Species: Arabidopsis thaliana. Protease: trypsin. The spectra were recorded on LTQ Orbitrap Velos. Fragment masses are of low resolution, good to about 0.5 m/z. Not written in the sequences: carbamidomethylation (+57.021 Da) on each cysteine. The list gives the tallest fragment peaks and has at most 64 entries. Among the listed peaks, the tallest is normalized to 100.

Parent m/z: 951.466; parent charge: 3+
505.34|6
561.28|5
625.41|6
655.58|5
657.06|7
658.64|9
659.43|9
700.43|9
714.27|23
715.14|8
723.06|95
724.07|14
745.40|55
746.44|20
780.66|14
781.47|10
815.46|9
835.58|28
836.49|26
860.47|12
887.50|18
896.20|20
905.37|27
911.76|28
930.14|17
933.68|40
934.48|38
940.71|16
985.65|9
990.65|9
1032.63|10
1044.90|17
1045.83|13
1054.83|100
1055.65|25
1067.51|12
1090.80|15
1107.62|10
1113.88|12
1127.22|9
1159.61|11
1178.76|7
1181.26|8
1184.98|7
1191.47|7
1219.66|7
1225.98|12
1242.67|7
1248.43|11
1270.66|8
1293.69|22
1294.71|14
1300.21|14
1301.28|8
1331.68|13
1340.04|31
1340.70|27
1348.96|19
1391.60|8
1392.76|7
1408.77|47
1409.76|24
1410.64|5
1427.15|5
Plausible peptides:
1. RPPGYAFLEFDDERDALDAISALDR - very strong, 99%
Modifications: none; Molecular formula: C126H190N34O42; Bonds covered: 16 of 24; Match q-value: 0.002; Observed mass: 2851.376 Da; Residues whose order the peaks leave open: P3-F7, L8-E9, A19-I20, S21-A22, L23-D24
Matched peaks: b18(2+) = 1054.83, y13(2+) = 723.06, y7 = 745.40, b12 = 1408.77, b24(2+) = 1340.04, y16(2+) = 911.76, b15(2+) = 905.37, b12 M+1 = 1409.76, b11 = 1293.69, y7 M+1 = 746.44, b15-18(2+) = 896.20, y24(2+) = 1348.96, b16(2+) = 940.71, y23(2+) = 1300.21, b11 M+1 = 1294.71, y14(2+) = 780.66, b22(2+) = 1225.98, y8 = 860.47, y11 = 1159.61, y18(2+) = 1032.63, y12(2+) = 658.64, b21-18(2+) = 1181.26, b10 = 1178.76, y22-18(2+) = 1242.67, b6-17 = 625.41, y5 = 561.28